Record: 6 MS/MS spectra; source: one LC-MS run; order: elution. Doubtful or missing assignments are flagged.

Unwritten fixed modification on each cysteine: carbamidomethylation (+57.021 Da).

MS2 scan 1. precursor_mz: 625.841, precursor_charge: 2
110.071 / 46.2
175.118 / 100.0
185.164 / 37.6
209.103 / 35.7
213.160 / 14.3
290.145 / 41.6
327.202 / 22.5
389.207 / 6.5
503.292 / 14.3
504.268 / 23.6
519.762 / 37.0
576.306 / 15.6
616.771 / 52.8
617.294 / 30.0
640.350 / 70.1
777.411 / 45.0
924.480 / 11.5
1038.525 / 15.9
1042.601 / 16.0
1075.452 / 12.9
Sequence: VLNFHHNTLR (confidence 99%)
Intensity explained: 67% | Precursor neutral mass: 1249.667 Da | Order not fixed by the main ion series: N7-L9
Assigned peaks: 175.118 is y(1) +R, 503.292 is y(4) +NTL, 640.350 is y(5) +H, 777.411 is y(6) +H, 389.207 is y(6)++, 924.480 is y(7) +F, 1038.525 is y(8) +N, 519.762 is y(8)++, 576.306 is y(9)++ +L, 213.160 is b(2) +VL, 327.202 is b(3) +N, 185.164 is a(2), 110.071 is immonium H

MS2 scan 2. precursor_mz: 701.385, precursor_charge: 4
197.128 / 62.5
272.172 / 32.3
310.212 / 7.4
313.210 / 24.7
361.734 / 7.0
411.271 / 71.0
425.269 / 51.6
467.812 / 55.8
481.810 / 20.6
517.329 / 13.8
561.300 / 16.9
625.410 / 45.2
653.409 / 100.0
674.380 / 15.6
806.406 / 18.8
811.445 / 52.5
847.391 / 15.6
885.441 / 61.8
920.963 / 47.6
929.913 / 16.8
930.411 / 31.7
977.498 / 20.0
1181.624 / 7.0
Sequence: RSAKPIPVIAGTGANSTAEAVHLTQNAK (confidence 90%)
Intensity explained: 68% | Precursor neutral mass: 2801.511 Da | Order not fixed by the main ion series: R1-I6, P7-V8, G11-T12, G13-T17, A18-V21, T24-K28
Assigned peaks: 561.300 is y(5), 674.380 is y(6) +L, 811.445 is y(7) +H, 1181.624 is y(11), 806.406 is y(16)++, 885.441 is y(18)++ +GT, 920.963 is y(19)++ +A, 977.498 is y(20)++ +I, 653.409 is b(6), 425.269 is b(8)++ +PV, 481.810 is b(9)++ +I, 517.329 is b(10)++ +A, 625.410 is a(6), 197.128 is int(PV), 310.212 is int(IPV)

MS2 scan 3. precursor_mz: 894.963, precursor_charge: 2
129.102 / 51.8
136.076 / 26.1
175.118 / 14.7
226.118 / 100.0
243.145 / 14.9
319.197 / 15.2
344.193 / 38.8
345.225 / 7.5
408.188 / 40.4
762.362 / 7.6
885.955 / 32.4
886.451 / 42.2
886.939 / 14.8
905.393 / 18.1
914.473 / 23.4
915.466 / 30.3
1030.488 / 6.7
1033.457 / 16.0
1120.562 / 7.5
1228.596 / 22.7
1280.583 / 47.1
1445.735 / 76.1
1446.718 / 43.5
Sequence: KNTPVETELTDIETAK (confidence 45%) / KNTPVETEITDIETAK (confidence 45%)
Mass alone cannot separate the I and L versions.
Precursor neutral mass: 1787.911 Da
Assigned peaks for the first candidate: 319.197 is y(3) +TAK, 1120.562 is y(10), 1445.735 is y(13) +PVE, 243.145 is b(2) +KN, 344.193 is b(3) +T, 1228.596 is b(11), 129.102 is y(1)-H2O, 226.118 is b(2)-NH3, 885.955 is p-H2O++, 886.451 is p-NH3++

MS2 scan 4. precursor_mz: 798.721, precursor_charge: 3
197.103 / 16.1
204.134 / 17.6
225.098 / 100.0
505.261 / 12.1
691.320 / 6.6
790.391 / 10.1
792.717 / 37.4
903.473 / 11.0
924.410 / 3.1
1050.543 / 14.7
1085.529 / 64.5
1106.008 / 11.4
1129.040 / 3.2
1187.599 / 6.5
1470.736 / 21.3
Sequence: HSPSSVNSQPWHFIVADTAEGK (confidence 90%)
Intensity explained: 97% | Precursor neutral mass: 2393.141 Da | Order not fixed by the main ion series: P3-Q9, P10-W11, A16-D17, T18-E20, G21-K22
Assigned peaks: 204.134 is y(2) +GK, 505.261 is y(5) +TAE, 691.320 is y(7) +AD, 790.391 is y(8) +V, 903.473 is y(9) +I, 1050.543 is y(10) +F, 1187.599 is y(11) +H, 1470.736 is y(13) +PW, 1085.529 is y(20)++, 1129.040 is y(21)++ +S, 225.098 is b(2) +HS, 924.410 is b(9), 197.103 is a(2), 792.717 is p-H2O+++

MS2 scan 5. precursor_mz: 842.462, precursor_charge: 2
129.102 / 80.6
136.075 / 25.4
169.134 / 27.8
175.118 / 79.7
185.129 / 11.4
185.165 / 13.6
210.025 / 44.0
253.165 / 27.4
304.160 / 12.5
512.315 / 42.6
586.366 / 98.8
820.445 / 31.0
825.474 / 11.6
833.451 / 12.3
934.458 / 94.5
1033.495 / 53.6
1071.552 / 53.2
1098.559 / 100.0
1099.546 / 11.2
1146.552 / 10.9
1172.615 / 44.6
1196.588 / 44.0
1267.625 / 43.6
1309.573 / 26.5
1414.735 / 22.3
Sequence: LRLETPSWDVIAAGR (confidence 90%)
Intensity explained: 48% | Precursor neutral mass: 1682.909 Da | Order not fixed by the main ion series: L1-R2, L3-E4, P6-D9, V10-G14
Assigned peaks: 175.118 is y(1) +R, 586.366 is y(6), 1071.552 is y(10), 1172.615 is y(11) +T, 1414.735 is y(13) +LE, 512.315 is b(4), 1098.559 is b(9), 253.165 is b(2)-NH3, 833.451 is p-H2O++, 185.129 is int(IA)

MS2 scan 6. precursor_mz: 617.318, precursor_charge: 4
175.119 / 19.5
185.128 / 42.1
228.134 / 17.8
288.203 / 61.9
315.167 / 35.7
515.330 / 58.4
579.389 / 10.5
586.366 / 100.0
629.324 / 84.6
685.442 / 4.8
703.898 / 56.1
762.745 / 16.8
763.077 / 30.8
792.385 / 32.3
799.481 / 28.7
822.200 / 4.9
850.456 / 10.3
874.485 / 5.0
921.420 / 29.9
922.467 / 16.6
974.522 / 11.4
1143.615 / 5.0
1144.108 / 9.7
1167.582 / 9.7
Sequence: ALAPLIVAGNSEYFVEYPEDIR (confidence 90%)
Intensity explained: 49% | Precursor neutral mass: 2465.243 Da | Order not fixed by the main ion series: A1-L2, A3-I6, V7-Y13, F14-V15, P18-D20
Assigned peaks: 175.119 is y(1) +R, 288.203 is y(2) +I, 629.324 is y(5) +PED, 315.167 is y(5)++, 792.385 is y(6) +Y, 921.420 is y(7) +E, 1167.582 is y(9) +FV, 185.128 is b(2) +AL, 579.389 is b(6), 228.134 is int(VAG)

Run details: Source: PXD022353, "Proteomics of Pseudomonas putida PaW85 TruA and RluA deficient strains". The sample was taken from Pseudomonas putida KT2440. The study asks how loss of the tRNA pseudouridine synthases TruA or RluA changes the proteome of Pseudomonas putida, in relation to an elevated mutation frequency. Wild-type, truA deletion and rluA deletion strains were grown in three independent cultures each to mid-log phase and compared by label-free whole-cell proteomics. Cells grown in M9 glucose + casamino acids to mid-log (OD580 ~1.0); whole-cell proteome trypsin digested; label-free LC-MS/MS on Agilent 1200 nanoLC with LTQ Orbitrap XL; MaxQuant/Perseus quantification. The sample: strain: PaW85 (KT2440 isogenic); material: whole cells; genotype: wild type; medium: M9 glucose + casamino acids; time: mid-log phase. Digestion: trypsin. Spectrometer: LTQ Orbitrap XL.